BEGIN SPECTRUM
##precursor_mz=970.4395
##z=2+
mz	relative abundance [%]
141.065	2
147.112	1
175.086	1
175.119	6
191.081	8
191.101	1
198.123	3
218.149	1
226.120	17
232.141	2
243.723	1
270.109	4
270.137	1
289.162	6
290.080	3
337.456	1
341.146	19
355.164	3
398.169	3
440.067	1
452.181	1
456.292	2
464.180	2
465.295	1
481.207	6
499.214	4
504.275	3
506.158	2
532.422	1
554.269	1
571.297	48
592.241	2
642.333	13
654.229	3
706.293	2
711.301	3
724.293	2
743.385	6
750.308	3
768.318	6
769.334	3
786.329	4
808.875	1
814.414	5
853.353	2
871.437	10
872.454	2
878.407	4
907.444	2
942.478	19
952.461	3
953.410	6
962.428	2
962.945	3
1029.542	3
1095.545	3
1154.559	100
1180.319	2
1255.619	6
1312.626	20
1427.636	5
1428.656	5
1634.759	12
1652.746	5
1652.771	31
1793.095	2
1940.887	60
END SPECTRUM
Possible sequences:
  GTEPQDGTPDAGATAPGQGGR (0.99)
Molecular formula: C77H122N26O33
Calculated monoisotopic mass: 1938.8668 Da
Precursor mass error: -1.2 ppm
Protein match: Uncharacterized protein (SRIMR7_21265, A0ABY3Z2Y5)
Residues: 2-22
Precursor neutral mass: 1938.864 Da
Ions assigned: b(2)-18 141.065, y(1) 175.119, int(PQ-28) 198.123, int(PQ) 226.120, y(2) 232.141, b(3)-18 270.109, y(3) 289.162, int(PQD) 341.146, int(EPQ) 355.164, int(PQDG) 398.169, int(PQDGT) 499.214, y(6)-17 554.269, y(6) 571.297, y(7) 642.333, y(8) 743.385, b(8)-18 768.318, b(8) 786.329, y(9) 814.414, y(10) 871.437, y(11) 942.478, y(13) 1154.559, y(14) 1255.619, y(15) 1312.626, y(18)-18 1634.759, y(18) 1652.771

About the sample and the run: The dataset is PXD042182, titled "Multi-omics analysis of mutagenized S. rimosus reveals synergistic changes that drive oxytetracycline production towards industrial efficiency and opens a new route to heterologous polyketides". Organism of origin: Streptomyces rimosus subsp. rimosus. Sample details: material: cells. The proteins were cleaved with trypsin. Instrument | Q Exactive HF. Peaks come from MaxQuant's processed lists, in which most multiply charged fragments are given as 1+.